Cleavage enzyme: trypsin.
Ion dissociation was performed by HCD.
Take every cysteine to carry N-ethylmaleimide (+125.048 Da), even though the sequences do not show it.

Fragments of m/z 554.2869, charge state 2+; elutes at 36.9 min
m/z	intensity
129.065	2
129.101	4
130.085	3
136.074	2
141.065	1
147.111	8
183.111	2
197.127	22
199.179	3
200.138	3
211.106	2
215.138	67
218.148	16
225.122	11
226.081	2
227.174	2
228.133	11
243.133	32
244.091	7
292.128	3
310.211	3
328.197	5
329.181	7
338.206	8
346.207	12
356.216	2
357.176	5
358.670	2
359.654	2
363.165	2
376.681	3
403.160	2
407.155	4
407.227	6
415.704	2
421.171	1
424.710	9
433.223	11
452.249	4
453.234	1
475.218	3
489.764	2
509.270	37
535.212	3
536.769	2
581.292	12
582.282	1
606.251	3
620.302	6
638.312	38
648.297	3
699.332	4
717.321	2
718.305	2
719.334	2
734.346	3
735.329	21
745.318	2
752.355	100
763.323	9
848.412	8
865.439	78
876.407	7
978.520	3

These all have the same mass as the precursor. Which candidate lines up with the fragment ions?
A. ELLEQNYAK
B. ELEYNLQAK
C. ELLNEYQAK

The answer is C.

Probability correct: 0.99
Peaks accounted for: 129.10 (y1-18), 130.09 (y1-17), 136.07 (immonium Y), 147.11 (y1), 199.18 (LL-28 internal), 200.14 (y2-18), 215.14 (a2), 218.15 (y2), 225.12 (b2-18), 226.08 (NE-18 internal), 227.17 (LL internal), 228.13 (LN internal), 243.13 (b2), 244.09 (NE internal), 292.13 (YQ internal), 328.20 (y3-18), 329.18 (y3-17), 338.21 (b3-18), 346.21 (y3), 356.22 (b3), 357.18 (LNE internal), 363.17 (YQA internal), 376.68 (y6^2+), 403.16 (EYQ-18 internal), 407.16 (NEY internal), 421.17 (EYQ internal), 424.71 (y7-17^2+), 433.22 (y7^2+), 452.25 (b4-18), 453.23 (b4-17), 489.76 (y8^2+), 509.27 (y4), 535.21 (NEYQ internal), 581.29 (b5-18), 620.30 (y5-18), 638.31 (y5), 734.35 (y6-18), 735.33 (y6-17), 752.36 (y6), 848.41 (y7-17), 865.44 (y7), 978.52 (y8)